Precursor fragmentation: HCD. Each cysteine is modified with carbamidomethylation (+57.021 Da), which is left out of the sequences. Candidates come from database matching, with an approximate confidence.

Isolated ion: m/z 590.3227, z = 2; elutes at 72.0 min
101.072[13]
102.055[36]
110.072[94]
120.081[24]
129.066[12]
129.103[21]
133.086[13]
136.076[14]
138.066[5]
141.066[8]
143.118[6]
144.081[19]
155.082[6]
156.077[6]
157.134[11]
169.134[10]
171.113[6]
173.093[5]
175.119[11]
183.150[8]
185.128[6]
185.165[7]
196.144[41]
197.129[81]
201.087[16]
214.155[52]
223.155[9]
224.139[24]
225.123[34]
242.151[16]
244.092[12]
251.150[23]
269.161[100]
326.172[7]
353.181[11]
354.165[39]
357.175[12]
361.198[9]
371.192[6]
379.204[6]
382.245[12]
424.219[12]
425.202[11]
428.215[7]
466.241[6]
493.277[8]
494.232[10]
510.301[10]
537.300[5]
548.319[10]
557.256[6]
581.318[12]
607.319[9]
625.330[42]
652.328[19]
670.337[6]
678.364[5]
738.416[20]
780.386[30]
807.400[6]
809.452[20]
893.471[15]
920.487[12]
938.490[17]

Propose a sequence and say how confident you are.
QLEAIDQLHL
Chance of being right: 99%
Also possible: none in contention

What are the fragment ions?
a1 = 101.072 | E immonium = 102.055 | H immonium = 110.072 | AI-CO internal = 157.134 | EA-CO internal = 173.093 | AI internal = 185.128 | EA internal = 201.087 | a2 = 214.155 | b2-H2O = 224.139 | b2-NH3 = 225.123 | b2 = 242.151 | DQ internal = 244.092 | y2-H2O = 251.150 | y2 = 269.161 | b3-H2O = 353.181 | b3-NH3 = 354.165 | IDQ internal = 357.175 | y6-NH3^2 = 361.198 | b3 = 371.192 | y3 = 382.245 | b4-H2O = 424.219 | b4-NH3 = 425.202 | AIDQ internal = 428.215 | y4-NH3 = 493.277 | DQLH internal = 494.232 | y4 = 510.301 | b5-H2O = 537.300 | p-H2O^2 = 581.318 | y5-H2O = 607.319 | y5 = 625.330 | b6-H2O = 652.328 | b6 = 670.337 | y6 = 738.416 | b7-H2O = 780.386 | y7 = 809.452 | b8-H2O = 893.471 | y8-H2O = 920.487 | y8 = 938.490

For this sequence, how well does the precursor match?
By calculation the m/z is 590.3220, which means an error of +1.1 ppm.

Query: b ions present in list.
b2, b3 and b6.

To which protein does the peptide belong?
Alpha-actinin-4 (ACTN4, O43707), residues 522 to 531.